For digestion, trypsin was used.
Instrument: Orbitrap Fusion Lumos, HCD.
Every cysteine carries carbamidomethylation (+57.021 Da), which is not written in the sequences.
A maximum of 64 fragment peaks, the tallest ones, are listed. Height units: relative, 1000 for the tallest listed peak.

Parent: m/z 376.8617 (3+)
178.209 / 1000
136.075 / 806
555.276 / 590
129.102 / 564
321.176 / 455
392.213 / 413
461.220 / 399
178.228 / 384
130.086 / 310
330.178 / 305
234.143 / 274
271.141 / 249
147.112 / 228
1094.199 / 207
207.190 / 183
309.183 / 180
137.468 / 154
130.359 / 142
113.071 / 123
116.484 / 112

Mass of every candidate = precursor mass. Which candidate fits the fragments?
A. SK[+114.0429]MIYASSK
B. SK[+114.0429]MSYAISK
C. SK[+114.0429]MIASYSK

SK[+114.0429]MIYASSK, choice A. b and y ions matched in the spectrum: 7 for A, 4 for B and 5 for C.

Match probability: 0.99
What each peak is: y1 = 147.112 | y2 = 234.143 | y3 = 321.176 | y4 = 392.213 | y5 = 555.276 | b2 = 330.178 | b3 = 461.220 | y1-H2O = 129.102 | y1-NH3 = 130.086 | imm(Y) = 136.075